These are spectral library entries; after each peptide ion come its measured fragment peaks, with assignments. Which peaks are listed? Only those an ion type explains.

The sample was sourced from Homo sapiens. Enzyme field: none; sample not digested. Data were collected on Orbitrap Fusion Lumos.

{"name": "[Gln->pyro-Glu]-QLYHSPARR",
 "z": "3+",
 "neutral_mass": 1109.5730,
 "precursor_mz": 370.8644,
 "mz_array": [110.071, 112.087, 136.076, 157.097, 175.119, 185.092, 197.103, 197.128, 225.098, 241.645, 273.135, 301.129, 385.228, 412.230, 482.282, 497.250, 499.309, 525.243, 569.315, 586.341, 612.275, 705.388, 723.398, 868.450, 886.461, 999.546, 1110.576],
 "intensity_array": [30, 3, 48, 3, 12, 3, 2, 18, 9, 4, 6, 10, 3, 3, 8, 5, 26, 3, 13, 79, 2, 32, 100, 11, 61, 2, 45],
 "annotation": ["H immonium", "R-NH3 immonium", "Y immonium", "int. SP-CO", "y1", "int. SP", "int. HS-CO", "a2", "int. HS", "y4-NH3(2+)", "int. YH-CO", "int. YH", "y3-NH3", "int. SPAR", "y4-NH3", "a4", "y4", "b4", "y5-NH3", "y5", "b5", "y6-H2O", "y6", "y7-H2O", "y7", "y8", "precursor"]}
Match confidence: confident

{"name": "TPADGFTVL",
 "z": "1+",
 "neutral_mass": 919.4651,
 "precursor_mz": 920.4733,
 "mz_array": [120.080, 171.112, 199.107, 270.144, 284.123, 288.133, 306.143, 320.123, 341.144, 385.171, 421.170, 424.181, 442.191, 488.211, 561.267, 571.250, 589.257, 672.299, 690.307],
 "intensity_array": [7, 19, 20, 18, 68, 12, 16, 13, 34, 62, 25, 39, 26, 31, 73, 100, 25, 71, 33],
 "annotation": ["F immonium", "a2", "b2", "b3", "int. PAD", "int. GFT-H2O", "int. GFT", "int. DGF", "int. PADG", "b4", "int. DGFT", "b5-H2O", "b5", "int. PADGF", "a6", "b6-H2O", "b6", "b7-H2O", "b7"]}
Match confidence: confident

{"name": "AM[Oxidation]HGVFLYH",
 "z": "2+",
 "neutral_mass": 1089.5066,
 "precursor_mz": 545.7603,
 "mz_array": [110.071, 136.076, 155.082, 156.076, 195.087, 219.080, 292.139, 294.156, 301.128, 304.164, 319.139, 349.161, 356.138, 413.160, 417.248, 432.223, 441.224, 448.228, 484.233, 512.228, 579.292, 595.300, 659.295, 678.359, 708.381, 735.381, 744.388, 772.380, 871.445, 872.441, 907.446, 935.442, 955.475, 1019.474, 1090.512],
 "intensity_array": [13, 3, 2, 39, 1, 3, 5, 1, 2, 2, 13, 1, 4, 4, 3, 3, 2, 2, 2, 5, 7, 2, 7, 4, 6, 23, 2, 13, 6, 100, 4, 14, 6, 9, 56],
 "annotation": ["H immonium", "Y immonium", "b2-CH4SO", "y1", "int. HG", "b2", "b3-CH4SO", "int. HGV", "y2-H2O", "int. GVF", "y2", "b4-CH4SO", "b3", "b4", "int. GVFL", "y3", "int. HGVF", "b5-CH4SO", "a5", "b5", "y4", "b6-CH4SO", "b6", "y5", "b7-CH4SO", "y6", "a7", "b7", "b8-CH4SO", "y7", "a8", "b8", "y8-CH4SO", "y8", "precursor"]}
Match confidence: confident

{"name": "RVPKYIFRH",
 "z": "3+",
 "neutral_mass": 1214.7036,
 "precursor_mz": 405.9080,
 "mz_array": [110.071, 112.087, 136.076, 226.155, 228.181, 239.149, 256.176, 295.150, 304.175, 312.176, 322.696, 353.229, 459.245, 464.298, 481.323, 555.302, 572.329, 580.322, 616.392, 626.375, 644.387, 735.392, 1060.636],
 "intensity_array": [18, 7, 67, 20, 20, 5, 57, 5, 6, 7, 22, 5, 74, 5, 75, 5, 100, 5, 67, 36, 16, 76, 11],
 "annotation": ["H immonium", "R-NH3 immonium", "Y immonium", "int. PK", "a2", "b2-NH3", "b2", "y2-NH3", "int. FR", "y2", "b5(2+)", "b3", "y3", "b4-NH3", "b4", "y4-NH3", "y4", "int. YIFR", "a5", "b5-H2O", "b5", "y5", "b8"]}
Match confidence: confident

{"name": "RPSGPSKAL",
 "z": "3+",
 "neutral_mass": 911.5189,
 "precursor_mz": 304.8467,
 "mz_array": [112.087, 132.102, 155.081, 157.097, 162.095, 185.092, 198.123, 203.139, 216.134, 224.103, 226.166, 237.134, 242.113, 254.161, 269.160, 287.171, 313.186, 313.200, 323.182, 324.164, 331.233, 341.193, 370.219, 380.202, 384.223, 398.214, 400.253, 418.265, 515.317],
 "intensity_array": [22, 9, 6, 11, 19, 8, 15, 7, 61, 4, 38, 8, 5, 84, 18, 21, 10, 6, 72, 4, 24, 34, 89, 9, 14, 100, 5, 41, 50],
 "annotation": ["R-NH3 immonium", "y1", "int. GP", "int. PS-CO", "b3-H2O(2+)", "int. PS", "int. SK-H2O", "y2", "int. SK", "int. PSG-H2O", "a2", "b2-NH3", "int. PSG", "b2", "int. SKA-H2O", "int. SKA", "int. PSK", "a3", "b3-H2O", "b3-NH3", "y3", "b3", "a4", "b4-H2O", "int. PSKA", "b4", "y4-H2O", "y4", "y5"]}
Match confidence: confident

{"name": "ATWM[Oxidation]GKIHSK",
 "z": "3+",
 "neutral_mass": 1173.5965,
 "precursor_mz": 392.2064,
 "mz_array": [110.071, 129.102, 130.086, 145.097, 147.113, 159.091, 173.091, 216.134, 234.144, 371.203, 376.723, 408.723, 484.289, 651.396, 669.405, 752.440, 816.437, 1002.515, 1103.562],
 "intensity_array": [25, 100, 15, 21, 21, 26, 7, 8, 16, 18, 10, 15, 10, 10, 32, 26, 25, 31, 23],
 "annotation": ["H immonium", "y1-H2O", "y1-NH3", "a2", "y1", "W immonium", "b2", "y2-H2O", "y2", "y3", "y7-CH4SO(2+)", "y7(2+)", "y4", "y6-H2O", "y6", "y7-CH4SO", "y7", "y8", "y9"]}
Match confidence: confident